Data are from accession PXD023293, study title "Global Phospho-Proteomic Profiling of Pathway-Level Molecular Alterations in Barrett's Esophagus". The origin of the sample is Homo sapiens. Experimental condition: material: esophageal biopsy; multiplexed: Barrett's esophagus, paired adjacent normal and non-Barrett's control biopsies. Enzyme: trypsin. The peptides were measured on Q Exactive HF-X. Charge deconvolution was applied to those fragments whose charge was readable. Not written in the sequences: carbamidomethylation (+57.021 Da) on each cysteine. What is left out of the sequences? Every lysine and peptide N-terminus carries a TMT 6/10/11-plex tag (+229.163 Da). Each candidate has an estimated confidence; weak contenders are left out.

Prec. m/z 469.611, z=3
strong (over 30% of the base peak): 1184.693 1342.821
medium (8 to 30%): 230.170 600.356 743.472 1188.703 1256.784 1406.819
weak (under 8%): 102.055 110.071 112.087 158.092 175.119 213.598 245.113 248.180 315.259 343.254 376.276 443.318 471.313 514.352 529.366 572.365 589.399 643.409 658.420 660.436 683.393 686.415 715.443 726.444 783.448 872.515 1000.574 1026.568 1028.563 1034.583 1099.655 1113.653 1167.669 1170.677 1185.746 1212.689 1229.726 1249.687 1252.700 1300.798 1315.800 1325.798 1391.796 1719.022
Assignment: LQEM[Oxidation]AGKR (0.90)
Molecular formula: C54[13C]8H109N15[15N]2O17S | Monoisotopic mass: 1405.8117 Da | Share of listed intensity explained: 27% | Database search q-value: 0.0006 | Organism: Homo sapiens | Precursor neutral mass: 1405.811 Da
Explained peaks: y1+ (175.119) | y3+ (589.399) | y4+ (660.436) | b1+ (343.254) | b2+ (471.313) | b3+ (600.356) | y1-NH3+ (158.092) | y4-NH3+ (643.409) | y5-CH4SO+ (743.472) | y6-CH4SO+ (872.515) | y7-CH4SO+ (1000.574) | b4-CH4SO+ (683.393) | a1+ (315.259) | a2+ (443.318) | a3+ (572.365) | parent+ (1406.819) | imm E (102.055) | imm R-NH3 (112.087) | whole tag (230.170)